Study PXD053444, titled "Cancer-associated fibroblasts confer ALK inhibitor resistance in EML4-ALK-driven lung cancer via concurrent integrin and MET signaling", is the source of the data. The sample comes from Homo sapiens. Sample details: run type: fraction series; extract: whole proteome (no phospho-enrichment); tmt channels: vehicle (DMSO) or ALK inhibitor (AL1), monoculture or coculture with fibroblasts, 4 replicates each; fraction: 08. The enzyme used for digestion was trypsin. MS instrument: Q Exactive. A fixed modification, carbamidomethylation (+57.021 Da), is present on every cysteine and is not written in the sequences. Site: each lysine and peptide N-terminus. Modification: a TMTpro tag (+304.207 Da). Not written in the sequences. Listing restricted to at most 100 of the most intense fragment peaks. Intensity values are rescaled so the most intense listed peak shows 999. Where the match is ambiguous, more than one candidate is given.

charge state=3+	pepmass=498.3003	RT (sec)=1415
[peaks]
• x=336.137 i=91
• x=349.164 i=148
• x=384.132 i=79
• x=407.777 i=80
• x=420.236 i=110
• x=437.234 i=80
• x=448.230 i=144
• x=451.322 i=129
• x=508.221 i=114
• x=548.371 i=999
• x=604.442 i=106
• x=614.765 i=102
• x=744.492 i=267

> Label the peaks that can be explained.
y1 +K (451.322), y2 +P (548.371), y4 +PV (744.492), b1 +D (420.236)

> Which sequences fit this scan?
DLSEPVPK
Posterior probability: 99%

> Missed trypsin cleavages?
Count: 0.

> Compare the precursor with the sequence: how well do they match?
The calculated m/z equals 498.3004; accordingly, the error equals -0.2 ppm.

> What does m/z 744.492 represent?
The peak at m/z 744.492 comes from y4, that is, the last 4 residues (PVPK), charge 1+.

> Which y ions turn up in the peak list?
y1, y2 and y4.